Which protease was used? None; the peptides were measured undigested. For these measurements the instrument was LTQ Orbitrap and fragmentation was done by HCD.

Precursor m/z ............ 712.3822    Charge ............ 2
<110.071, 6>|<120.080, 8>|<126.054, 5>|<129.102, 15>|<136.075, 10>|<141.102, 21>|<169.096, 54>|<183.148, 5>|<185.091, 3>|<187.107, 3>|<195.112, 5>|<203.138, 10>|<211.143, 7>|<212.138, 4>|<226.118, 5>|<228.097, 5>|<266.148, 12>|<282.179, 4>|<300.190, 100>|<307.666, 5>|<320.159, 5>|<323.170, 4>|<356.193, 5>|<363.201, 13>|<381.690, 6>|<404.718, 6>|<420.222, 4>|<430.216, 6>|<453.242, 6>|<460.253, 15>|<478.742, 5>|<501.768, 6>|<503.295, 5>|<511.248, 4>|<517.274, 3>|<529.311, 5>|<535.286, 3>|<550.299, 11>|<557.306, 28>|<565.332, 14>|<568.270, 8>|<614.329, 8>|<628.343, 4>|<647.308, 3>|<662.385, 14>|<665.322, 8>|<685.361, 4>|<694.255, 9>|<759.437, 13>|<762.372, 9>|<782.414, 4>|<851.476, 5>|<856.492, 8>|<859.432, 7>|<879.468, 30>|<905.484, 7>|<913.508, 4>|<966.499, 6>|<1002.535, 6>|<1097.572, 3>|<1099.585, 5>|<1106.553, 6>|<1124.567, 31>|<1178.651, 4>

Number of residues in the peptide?
16 residues long.

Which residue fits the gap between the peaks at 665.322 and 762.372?
The gap amounts to 97.050; the matching residue is proline (P) at residue mass 97.053.

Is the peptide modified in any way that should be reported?
No, nothing to report.

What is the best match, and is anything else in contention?
1. ASSPPAGPPPPPAPAL	0.99

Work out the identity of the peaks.
300.19: y3, 1124.57: b13, 557.31: PPPPPA internal, 460.25: PPPPA internal, 662.39: y7, 565.33: y6, 759.44: y8, 363.20: PPPA internal, 266.15: PPA internal, 203.14: y2, 762.37: b9, 665.32: b8, 568.27: b7, 856.49: y9, 859.43: b10, 1106.55: b13-H2O, 226.12: PAG internal, 228.10: b3-H2O, 1178.65: y13, 511.25: b6, 323.17: PPAG internal, 420.22: PPAGP internal, 282.18: y3-H2O, 913.51: y10, 517.27: PPAGPP internal, 647.31: b8-H2O